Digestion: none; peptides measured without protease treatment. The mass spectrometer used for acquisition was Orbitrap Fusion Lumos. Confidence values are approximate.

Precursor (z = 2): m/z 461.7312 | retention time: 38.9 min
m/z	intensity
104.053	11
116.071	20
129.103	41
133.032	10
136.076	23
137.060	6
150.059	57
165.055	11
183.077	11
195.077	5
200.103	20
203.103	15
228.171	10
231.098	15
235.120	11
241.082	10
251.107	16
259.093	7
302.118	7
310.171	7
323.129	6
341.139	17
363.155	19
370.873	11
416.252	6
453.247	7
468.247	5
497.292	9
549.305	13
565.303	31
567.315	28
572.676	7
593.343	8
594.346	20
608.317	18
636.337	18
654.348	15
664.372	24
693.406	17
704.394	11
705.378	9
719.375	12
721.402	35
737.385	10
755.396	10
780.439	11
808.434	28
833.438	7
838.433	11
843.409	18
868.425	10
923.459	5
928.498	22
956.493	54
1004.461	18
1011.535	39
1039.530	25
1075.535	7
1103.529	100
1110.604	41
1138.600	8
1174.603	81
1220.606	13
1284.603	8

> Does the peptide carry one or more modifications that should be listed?
No modification to report.

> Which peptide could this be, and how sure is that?
1) EEVKVSTM (prob. 0.95)

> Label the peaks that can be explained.
104.053 imm. M
150.059 y1
231.098 a2
235.120 b4-NH3^2
241.082 b2-H2O
251.107 y2
259.093 b2
416.252 internal KVST
468.247 b4-H2O
565.303 y5
567.315 b5-H2O
654.348 b6-H2O
664.372 y6
755.396 b7-H2O

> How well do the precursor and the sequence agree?
Calc. m/z 461.7311, error +0.1 ppm.

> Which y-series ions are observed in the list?
y1, y2, y5 and y6.